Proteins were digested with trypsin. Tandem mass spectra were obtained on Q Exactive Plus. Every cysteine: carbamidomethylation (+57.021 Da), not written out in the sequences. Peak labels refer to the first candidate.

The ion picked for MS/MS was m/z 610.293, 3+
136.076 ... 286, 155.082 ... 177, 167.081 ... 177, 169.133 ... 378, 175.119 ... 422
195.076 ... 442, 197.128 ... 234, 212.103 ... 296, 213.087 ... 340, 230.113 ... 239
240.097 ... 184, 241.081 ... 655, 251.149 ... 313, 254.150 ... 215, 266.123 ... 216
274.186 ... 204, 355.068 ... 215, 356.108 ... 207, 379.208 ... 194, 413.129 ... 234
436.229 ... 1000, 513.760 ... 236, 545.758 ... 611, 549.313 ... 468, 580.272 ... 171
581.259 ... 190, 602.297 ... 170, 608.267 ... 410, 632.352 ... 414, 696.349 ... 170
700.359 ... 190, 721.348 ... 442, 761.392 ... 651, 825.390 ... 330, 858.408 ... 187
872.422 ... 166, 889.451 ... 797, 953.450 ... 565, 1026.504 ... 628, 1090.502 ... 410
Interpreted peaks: 175.12 (y1 +R), 379.21 (y3 +GF), 436.23 (y4 +G), 549.31 (y5 +I), 696.35 (y6 +M[Oxidation]), 825.39 (y7 +E), 953.45 (y8 +Q), 1090.50 (y9 +H), 545.76 (y9++), 602.30 (y10++ +I), 700.36 (y12++ +PV), 632.35 (y6-CH4SO), 761.39 (y7-CH4SO), 889.45 (y8-CH4SO), 1026.50 (y9-CH4SO), 513.76 (y9-CH4SO++), 240.10 (b2-H2O), 241.08 (b2-NH3), 356.11 (b3-NH3), 413.13 (b4-NH3), 608.27 (b6-H2O), 721.35 (b7-H2O), 858.41 (b8-H2O), 230.11 (a2), 155.08 (int GP), 169.13 (int PV-CO), 197.13 (int PV), 251.15 (int IH), 254.15 (int GPV), 266.12 (int HQ)
Match: QEDGPVIHQEM[Oxidation]IGGFR
How sure: 99%
Other contenders: none in contention
Share of listed intensity explained: 82%
Bonds covered: 10 of 15
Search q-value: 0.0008
From protein: Complement C3 (C3, Q2UVX4)
Residues: 1118-1133
Precursor neutral mass: 1827.857 Da
Peptide ends: one end was not made by the enzyme
Stretches of unproven order: Q1-G4, P5-V6, G14-F15